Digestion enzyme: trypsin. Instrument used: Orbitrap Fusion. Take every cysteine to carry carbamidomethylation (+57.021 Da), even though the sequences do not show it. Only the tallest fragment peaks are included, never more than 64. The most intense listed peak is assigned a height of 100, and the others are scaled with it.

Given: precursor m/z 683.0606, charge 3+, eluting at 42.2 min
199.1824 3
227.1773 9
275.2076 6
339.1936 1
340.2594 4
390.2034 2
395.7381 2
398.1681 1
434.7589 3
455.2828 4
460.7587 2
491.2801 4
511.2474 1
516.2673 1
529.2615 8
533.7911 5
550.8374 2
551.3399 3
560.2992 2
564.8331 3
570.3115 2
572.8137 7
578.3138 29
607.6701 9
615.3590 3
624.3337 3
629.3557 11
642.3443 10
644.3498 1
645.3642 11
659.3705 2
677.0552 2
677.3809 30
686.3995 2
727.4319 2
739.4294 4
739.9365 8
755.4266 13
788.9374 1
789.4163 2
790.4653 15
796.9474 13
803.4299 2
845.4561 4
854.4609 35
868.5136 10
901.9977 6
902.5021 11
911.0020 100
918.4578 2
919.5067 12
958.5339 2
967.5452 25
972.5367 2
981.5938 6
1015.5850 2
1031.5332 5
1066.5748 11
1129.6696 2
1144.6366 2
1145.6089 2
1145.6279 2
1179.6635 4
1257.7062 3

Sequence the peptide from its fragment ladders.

The precursor m/z of 683.0606 at charge 3+ translates to a neutral mass of 2046.160 Da.

y series (read from the C-terminus; start 19.018, water plus a proton):
y2 275.2076: +256.1898 = a gap consistent with K + K
y4 491.2801: +216.0725 = a gap consistent with D + T, or E + S
y5 578.3138: +87.0337 = S
y6 677.3809: +99.0671 = V
y7 790.4653: +113.0844 = L/I
y8 919.5067: +129.0414 = E
y9 1066.5748: +147.0681 = F
y10 1179.6635: +113.0887 = L/I
The whole peptide (MH+) lies 867.50 above the last y ion, matching a gap of unknown composition

b series from the N-terminal end, starting value H+ (1.007):
b2 227.1773: +226.1700 = a gap consistent with L/I + L/I
b3 340.2594: +113.0821 = L/I
b4 455.2828: +115.0234 = D
b5 570.3115: +115.0287 = D
b7 755.4266: +185.1151 = a gap consistent with G + K
b8 868.5136: +113.0870 = L/I
b9 981.5938: +113.0802 = L/I
b11 1257.7062: +276.1124 = a gap consistent with E + F

Putting the steps together: [226.1700 Da]LDD[185.1151 Da]LLFELVS[216.0725 Da][256.1898 Da]. This is not a full sequence. Leu and Ile weigh the same, so both are written L.

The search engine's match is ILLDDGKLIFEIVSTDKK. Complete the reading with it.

The gap of 226.1700 is IL, calculated 226.168.
The gap of 185.1151 is GK, calculated 185.116.
The gap of 216.0725 is TD, calculated 216.075.
The gap of 256.1898 is KK, calculated 256.190.
Peptide mass: 2046.161 Da (calculated).

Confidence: very strong
Labelled peaks: 199.1824: a2, 227.1773: b2, 275.2076: y2, 339.1936: y6++, 340.2594: b3, 390.2034: internal IFE, 395.7381: y7++, 434.7589: b8++, 455.2828: b4, 491.2801: y4, 533.7911: y9++, 560.2992: y5-H2O, 564.8331: b10++, 570.3115: b5, 578.3138: y5, 607.6701: y16+++, 629.3557: b11++, 645.3642: y17+++, 659.3705: y6-H2O, 677.0552: precursor-H2O+++, 677.3809: y6, 727.4319: a7, 739.4294: y13++, 755.4266: b7, 790.4653: y7, 796.9474: y14++, 845.4561: y15-H2O++, 854.4609: y15++, 868.5136: b8, 901.9977: y16-H2O++, 902.5021: y16-H2O++ iso1, 911.0020: y16++, 919.5067: y8, 958.5339: y17-H2O++, 967.5452: y17++, 981.5938: b9, 1066.5748: y9, 1179.6635: y10, 1257.7062: b11